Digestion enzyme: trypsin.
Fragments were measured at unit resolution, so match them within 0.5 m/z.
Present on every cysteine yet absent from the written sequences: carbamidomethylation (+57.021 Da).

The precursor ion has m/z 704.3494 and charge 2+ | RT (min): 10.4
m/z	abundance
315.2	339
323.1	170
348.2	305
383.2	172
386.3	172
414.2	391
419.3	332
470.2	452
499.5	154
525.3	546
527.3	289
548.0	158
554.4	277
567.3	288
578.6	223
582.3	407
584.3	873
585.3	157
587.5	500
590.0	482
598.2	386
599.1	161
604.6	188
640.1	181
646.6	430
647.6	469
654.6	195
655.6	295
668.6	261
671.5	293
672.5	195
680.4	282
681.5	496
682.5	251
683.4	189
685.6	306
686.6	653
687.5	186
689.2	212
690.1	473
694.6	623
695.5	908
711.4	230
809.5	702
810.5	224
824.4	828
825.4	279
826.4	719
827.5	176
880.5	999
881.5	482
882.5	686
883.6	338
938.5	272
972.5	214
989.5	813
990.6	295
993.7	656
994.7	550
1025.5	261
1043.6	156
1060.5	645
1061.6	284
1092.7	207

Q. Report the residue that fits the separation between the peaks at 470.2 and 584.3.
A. The match is asparagine (N): gap 114.1, residue mass 114.0.

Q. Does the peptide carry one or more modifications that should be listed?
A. None to report.

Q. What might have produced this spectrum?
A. AYIAYELNSVQH, probability 99%

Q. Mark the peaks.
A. 348.2 -> b3; 383.2 -> y3; 419.3 -> b4; 470.2 -> y4; 554.4 -> a5; 567.3 -> y5-NH3; 582.3 -> b5; 584.3 -> y5; 585.3 -> y5 isotope; 587.5 -> y10 2+; 695.5 -> parent-H2O 2+; 711.4 -> b6; 824.4 -> b7; 825.4 -> b7 isotope; 826.4 -> y7; 827.5 -> y7 isotope; 938.5 -> b8; 972.5 -> y8-NH3; 989.5 -> y8; 990.6 -> y8 isotope; 1025.5 -> b9; 1060.5 -> y9; 1061.6 -> y9 isotope

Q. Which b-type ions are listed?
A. b3, b4, b5, b6, b7, b8 and b9.

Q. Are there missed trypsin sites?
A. No missed cleavages.

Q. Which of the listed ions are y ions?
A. y3, y4, y5, y7, y8, y9 and y10.

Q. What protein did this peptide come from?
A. Acetyl-CoA carboxylase 1 (Acaca, Q5SWU9), residues 1156 to 1167.